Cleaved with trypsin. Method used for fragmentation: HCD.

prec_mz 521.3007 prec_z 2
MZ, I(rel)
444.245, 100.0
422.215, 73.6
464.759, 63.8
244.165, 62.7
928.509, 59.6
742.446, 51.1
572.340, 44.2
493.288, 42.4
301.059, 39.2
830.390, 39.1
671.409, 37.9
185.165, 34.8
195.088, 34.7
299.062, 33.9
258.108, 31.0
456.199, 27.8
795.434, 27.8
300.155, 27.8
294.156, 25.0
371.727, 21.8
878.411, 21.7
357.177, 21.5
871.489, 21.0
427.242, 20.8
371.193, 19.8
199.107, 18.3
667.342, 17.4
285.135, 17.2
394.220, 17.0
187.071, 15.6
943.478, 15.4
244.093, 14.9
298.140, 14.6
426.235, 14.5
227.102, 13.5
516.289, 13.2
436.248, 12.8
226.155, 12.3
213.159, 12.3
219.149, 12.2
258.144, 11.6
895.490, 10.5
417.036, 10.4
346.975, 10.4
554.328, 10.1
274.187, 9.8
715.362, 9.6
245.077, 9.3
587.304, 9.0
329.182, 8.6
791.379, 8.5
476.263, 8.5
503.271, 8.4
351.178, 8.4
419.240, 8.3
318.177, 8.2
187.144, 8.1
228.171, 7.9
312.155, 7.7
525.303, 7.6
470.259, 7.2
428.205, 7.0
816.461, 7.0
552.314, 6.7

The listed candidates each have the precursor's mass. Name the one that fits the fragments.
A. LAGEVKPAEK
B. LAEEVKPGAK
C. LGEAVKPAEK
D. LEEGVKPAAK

C fits best. Matched b and y ions per candidate: 8 for A, 3 for B, 13 for C and 3 for D.

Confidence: confident, 99%
Fragment annotation: 444.245: y4 | 464.759: y9 2+ | 928.509: y9 | 742.446: y7 | 572.340: y5 | 671.409: y6 | 258.108: internal GEA | 300.155: b3 | 371.727: y7 2+ | 357.177: internal GEAV | 871.489: y8 | 427.242: y8-H2O 2+ | 371.193: b4 | 298.140: internal PAE | 426.235: y4-H2O | 436.248: y8 2+ | 258.144: y2-H2O | 895.490: b9 | 554.328: y5-H2O | 329.182: y3-H2O | 470.259: b5